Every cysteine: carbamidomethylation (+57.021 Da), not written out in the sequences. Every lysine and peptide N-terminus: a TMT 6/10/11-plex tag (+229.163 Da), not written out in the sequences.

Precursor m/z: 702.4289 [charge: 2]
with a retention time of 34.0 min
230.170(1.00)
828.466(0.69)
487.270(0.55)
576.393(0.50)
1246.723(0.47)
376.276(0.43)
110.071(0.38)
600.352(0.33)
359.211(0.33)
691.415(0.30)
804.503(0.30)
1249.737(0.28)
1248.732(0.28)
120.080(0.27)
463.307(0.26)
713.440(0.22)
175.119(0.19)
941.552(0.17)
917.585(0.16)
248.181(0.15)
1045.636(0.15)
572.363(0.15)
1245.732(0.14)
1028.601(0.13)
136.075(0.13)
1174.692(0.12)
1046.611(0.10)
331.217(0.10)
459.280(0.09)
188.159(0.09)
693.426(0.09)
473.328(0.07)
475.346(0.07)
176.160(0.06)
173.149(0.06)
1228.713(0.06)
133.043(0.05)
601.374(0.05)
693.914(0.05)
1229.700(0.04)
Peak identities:
- y1 +K, 376.276
- y2 +S, 463.307
- y3 +L, 576.393
- y4 +D, 691.415
- y5 +L, 804.503
- y6 +I, 917.585
- y7 +Q, 1045.636
- b1 +E, 359.211
- b2 +Q, 487.270
- b3 +I, 600.352
- b4 +L, 713.440
- b5 +D, 828.466
- b6 +L, 941.552
- a1, 331.217
- a2, 459.280
- a3, 572.363
- p-H2O^2+, 693.426
- p-NH3^2+, 693.914
- intact tag, 230.170
Rank 1: EQILDLSK
Estimated confidence: confident, 99%
Elemental formula: C57[13C]8H112N12[15N]2O19
Calculated monoisotopic mass: 1402.8437 Da
Error: -0.3 ppm
Share of listed intensity explained: 65%
Bond coverage: 7 of 7
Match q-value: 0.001
Residues the ladder does not order: none

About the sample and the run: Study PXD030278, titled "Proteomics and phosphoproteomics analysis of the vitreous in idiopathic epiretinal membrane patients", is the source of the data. The sample is from Homo sapiens. The sample: material: vitreous humor. enzyme=trypsin. Note that the data were acquired on Orbitrap Exploris 480 with HCD fragmentation.